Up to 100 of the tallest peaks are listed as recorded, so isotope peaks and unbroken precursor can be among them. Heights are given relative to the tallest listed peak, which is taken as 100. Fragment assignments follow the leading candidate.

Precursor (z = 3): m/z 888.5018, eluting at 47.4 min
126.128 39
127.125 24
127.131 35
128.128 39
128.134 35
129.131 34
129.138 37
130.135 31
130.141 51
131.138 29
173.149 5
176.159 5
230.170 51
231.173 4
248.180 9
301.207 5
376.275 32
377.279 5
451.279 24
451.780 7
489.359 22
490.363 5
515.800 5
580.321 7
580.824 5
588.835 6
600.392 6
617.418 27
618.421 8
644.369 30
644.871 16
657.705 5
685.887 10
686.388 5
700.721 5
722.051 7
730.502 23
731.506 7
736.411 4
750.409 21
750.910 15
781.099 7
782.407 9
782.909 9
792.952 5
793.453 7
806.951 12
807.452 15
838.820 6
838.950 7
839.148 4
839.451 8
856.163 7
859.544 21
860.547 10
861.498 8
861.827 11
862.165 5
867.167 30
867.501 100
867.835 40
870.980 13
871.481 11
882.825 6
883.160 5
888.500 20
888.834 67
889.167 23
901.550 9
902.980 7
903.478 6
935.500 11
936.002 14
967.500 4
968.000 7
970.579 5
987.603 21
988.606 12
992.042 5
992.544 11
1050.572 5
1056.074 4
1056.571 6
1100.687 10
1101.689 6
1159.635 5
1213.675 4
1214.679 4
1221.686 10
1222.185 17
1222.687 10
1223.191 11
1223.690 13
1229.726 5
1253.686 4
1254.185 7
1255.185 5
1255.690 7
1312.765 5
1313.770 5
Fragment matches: reporter ion (126.13), reporter ion (127.13), reporter ion (127.13), reporter ion (128.13), reporter ion (128.13), reporter ion (129.13), reporter ion (129.14), reporter ion (130.14), reporter ion (130.14), reporter ion (131.14), intact tag (230.17), intact tag isotope (231.17), y1 (376.28), y1 isotope (377.28), y2 (489.36), y2 isotope (490.36), y3-NH3 (600.39), y3 (617.42), y3 isotope (618.42), b7++ (644.37), b7++ isotope (644.87), y4 (730.50), y4 isotope (731.51), b9++ (782.41), b9++ isotope (782.91), b10++ (838.95), b10++ isotope (839.45), y5 (859.54), y5 isotope (860.55), parent-CH4SO+++ (867.17), parent-NH3+++ (882.83), parent-NH3+++ isotope (883.16), parent+++ (888.50), b11++ (902.98), b11++ isotope (903.48), b12++ (967.50), b12++ isotope (968.00), y6-NH3 (970.58), y6 (987.60), y6 isotope (988.61), y7 (1100.69), y7 isotope (1101.69), y8 (1229.73), y9-CH4SO (1312.77), y9-CH4SO isotope (1313.77)
Peptide matches: {"AQK[TMT6plex]DEEK[TMT6plex]M[Oxidation]EIQEIQLK[TMT6plex]": 0.99}
Mods: a TMT 6/10/11-plex tag on K3, a TMT 6/10/11-plex tag on K7, oxidation on M8 and a TMT 6/10/11-plex tag on K16
Elemental formula: C107[13C]12H202N25[15N]3O37S
Precursor mass error: +0.6 ppm
Intensity explained: 55%
From protein: Tropomyosin alpha-1 chain (Tpm1, P58771)
Protein's organism: Mus musculus
Measured neutral mass: 2662.484 Da

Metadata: This sample is of Mus musculus origin. The study asks how the natural compound Corylin delays aging in mice, using proteome, phosphoproteome and lysine acetylome profiling of quadriceps, kidney and liver from male and female mice. Young, aged, and aged Corylin-treated mice are compared, with samples multiplexed by TMT 10-plex labeling alongside a pooled reference channel. These runs are the phosphoproteome part. Peptides were produced with trypsin as the protease. MS/MS acquired on Orbitrap Fusion Lumos.